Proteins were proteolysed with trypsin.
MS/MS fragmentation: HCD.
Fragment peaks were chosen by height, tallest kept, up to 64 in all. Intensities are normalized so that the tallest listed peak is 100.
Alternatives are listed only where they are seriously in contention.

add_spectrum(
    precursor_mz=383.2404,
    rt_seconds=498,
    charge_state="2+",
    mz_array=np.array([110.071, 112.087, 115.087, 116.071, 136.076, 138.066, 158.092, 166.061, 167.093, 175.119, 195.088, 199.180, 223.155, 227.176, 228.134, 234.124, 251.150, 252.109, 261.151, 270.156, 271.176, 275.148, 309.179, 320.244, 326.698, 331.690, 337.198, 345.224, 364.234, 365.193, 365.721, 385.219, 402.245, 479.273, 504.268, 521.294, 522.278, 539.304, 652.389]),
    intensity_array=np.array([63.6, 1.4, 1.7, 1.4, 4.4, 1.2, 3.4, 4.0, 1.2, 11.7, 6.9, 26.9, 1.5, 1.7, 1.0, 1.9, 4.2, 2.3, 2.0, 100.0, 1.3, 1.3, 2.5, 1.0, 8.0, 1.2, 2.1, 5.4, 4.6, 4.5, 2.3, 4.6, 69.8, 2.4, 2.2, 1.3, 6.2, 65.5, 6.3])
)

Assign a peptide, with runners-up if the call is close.
LIHGGLR, confident, 99%

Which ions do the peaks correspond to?
175.119: y1, 345.224: y3, 402.245: y4, 539.304: y5, 270.156: y5^2, 652.389: y6, 326.698: y6^2, 227.176: b2, 364.234: b3, 158.092: y1-17, 271.176: y2-17, 385.219: y4-17, 522.278: y5-17, 199.180: a2, 167.093: int HG-28, 195.088: int HG, 223.155: int IH-28, 228.134: int GGL, 251.150: int IH, 252.109: int HGG, 365.193: int IHGG, 110.071: immonium H, 112.087: immonium R-17

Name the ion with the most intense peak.
m/z 270.156 is assigned as y5^2, that is, the last 5 residues (HGGLR), charge 2+.

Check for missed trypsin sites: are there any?
No missed cleavages.

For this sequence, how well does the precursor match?
A theoretical m/z of 383.2401 puts the error at +0.7 ppm.